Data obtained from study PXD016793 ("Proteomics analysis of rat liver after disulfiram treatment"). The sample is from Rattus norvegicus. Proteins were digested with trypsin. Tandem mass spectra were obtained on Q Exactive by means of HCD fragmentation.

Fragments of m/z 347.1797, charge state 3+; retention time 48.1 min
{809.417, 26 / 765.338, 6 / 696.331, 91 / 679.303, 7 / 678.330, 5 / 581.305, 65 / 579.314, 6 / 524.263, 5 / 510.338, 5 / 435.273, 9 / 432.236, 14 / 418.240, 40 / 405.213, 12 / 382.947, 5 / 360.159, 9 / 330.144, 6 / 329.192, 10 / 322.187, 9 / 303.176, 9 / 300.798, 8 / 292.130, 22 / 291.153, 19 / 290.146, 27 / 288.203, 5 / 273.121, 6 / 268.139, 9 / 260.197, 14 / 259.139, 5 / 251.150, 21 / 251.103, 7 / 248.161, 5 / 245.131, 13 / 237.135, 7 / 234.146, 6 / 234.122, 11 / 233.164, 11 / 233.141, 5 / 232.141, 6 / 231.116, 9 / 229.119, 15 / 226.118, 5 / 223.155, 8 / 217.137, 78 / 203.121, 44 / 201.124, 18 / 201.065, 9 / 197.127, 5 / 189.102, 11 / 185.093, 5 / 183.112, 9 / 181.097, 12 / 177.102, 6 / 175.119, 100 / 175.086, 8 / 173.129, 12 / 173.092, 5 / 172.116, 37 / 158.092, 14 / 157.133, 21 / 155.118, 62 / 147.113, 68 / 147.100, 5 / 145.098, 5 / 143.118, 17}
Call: VMLDYKDR [99%]
Monoisotopic mass: 1038.5168 Da; Error: +0.4 ppm; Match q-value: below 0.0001; Source protein: Afamin (Afm, P36953); Protein positions: 69-76; Residues whose order the peaks leave open: V1-M2
Peak annotations: 158.09 (y1-NH3); 175.12 (y1); 201.12 (int(LD-CO)); 203.12 (a2); 217.14 (int(ML-CO)); 229.12 (int(LD)); 231.12 (b2); 245.13 (int(ML)); 273.12 (y2-NH3); 290.15 (y2); 291.15 (y4²⁺); 360.16 (int(MLD)); 405.21 (y6²⁺); 418.24 (y3); 581.31 (y4); 679.30 (y5-NH3); 696.33 (y5); 809.42 (y6)